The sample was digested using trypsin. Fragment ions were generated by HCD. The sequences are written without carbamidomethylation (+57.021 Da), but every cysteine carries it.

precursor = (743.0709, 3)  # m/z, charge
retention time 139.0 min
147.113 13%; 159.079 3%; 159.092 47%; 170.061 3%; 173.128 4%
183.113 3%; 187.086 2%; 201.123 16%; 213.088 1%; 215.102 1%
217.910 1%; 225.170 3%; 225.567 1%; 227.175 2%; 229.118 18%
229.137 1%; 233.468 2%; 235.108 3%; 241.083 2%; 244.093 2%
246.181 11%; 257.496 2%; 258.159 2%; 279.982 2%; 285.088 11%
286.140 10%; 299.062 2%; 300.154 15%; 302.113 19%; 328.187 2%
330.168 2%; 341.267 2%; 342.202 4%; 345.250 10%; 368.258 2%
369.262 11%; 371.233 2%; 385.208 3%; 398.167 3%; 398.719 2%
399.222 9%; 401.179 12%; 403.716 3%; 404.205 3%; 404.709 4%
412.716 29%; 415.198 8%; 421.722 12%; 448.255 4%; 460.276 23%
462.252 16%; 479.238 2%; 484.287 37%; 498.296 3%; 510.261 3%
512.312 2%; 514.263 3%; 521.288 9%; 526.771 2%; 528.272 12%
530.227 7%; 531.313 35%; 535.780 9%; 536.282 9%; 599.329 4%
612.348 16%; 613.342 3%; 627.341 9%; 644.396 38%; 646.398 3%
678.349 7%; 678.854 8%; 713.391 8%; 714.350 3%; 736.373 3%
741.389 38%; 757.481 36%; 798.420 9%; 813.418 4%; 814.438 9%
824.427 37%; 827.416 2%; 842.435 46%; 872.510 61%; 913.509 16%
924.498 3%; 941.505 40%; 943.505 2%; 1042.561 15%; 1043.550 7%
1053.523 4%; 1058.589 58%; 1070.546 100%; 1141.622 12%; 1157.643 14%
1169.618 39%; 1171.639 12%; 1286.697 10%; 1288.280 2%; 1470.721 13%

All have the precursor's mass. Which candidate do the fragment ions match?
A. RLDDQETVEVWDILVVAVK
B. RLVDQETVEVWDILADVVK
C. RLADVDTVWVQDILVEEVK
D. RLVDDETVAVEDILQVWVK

Final answer: B, RLVDQETVEVWDILADVVK.

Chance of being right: 0.99
Fragment ions: 147.113 y1; 246.181 y2; 345.250 y3; 173.128 y3^2+; 460.276 y4; 531.313 y5; 644.396 y6; 757.481 y7; 872.510 y8; 1058.589 y9; 1286.697 y11; 369.262 b3; 484.287 b4; 612.348 b5; 741.389 b6; 842.435 b7; 421.722 b7^2+; 941.505 b8; 1070.546 b9; 535.780 b9^2+; 1169.618 b10; 678.349 b11^2+; 1470.721 b12; 521.288 y9-NH3^2+; 824.427 b7-H2O; 412.716 b7-H2O^2+; 462.252 b8-H2O^2+; 1053.523 b9-NH3; 526.771 b9-H2O^2+; 341.267 a3; 713.391 a6; 814.438 a7; 913.509 a8; 1141.622 a10; 183.113 internal-TV-H2O; 201.123 internal-TV; 215.102 internal-VD; 227.175 internal-IL; 229.118 internal-VE; 244.093 internal-DQ; 286.140 internal-ADV; 300.154 internal-LAD; 302.113 internal-WD; 328.187 internal-LVD; 330.168 internal-ETV; 342.202 internal-DIL; 385.208 internal-ADVV; 399.222 internal-LADV; 401.179 internal-VWD; 415.198 internal-EVW; 514.263 internal-VEVW; 530.227 internal-EVWD; 159.092 imm. W; 536.282 b9^2+ isotope; 678.854 b11^2+ isotope